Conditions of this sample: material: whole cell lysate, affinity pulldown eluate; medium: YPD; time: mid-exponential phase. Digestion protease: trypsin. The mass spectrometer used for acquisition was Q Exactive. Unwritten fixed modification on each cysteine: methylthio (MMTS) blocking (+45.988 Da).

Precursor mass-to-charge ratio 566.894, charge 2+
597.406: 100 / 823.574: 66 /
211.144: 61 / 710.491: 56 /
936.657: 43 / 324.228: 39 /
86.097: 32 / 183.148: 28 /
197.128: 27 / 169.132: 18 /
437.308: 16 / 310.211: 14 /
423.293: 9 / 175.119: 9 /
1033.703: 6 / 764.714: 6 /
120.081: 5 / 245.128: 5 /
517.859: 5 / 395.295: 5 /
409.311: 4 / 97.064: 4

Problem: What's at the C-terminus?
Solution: It is arginine (R).

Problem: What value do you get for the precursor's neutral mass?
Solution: Neutral mass = 2 × (m/z − 1.00728) = 1131.773 Da.

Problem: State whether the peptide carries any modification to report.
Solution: The answer is no.

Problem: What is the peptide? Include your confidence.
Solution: VPLILPLIVR
Reliability: 0.99

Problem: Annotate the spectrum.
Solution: immonium L/I = 86.097; a2 = 169.132; y1 = 175.119; int. PL-CO = 183.148; b2 = 197.128; int. PL = 211.144; b3 = 310.211; int. PLI = 324.228; b4 = 423.293; int. PLIL = 437.308; y5 = 597.406; y6 = 710.491; y7 = 823.574; y8 = 936.657; y9 = 1033.703

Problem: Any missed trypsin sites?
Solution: Zero missed sites.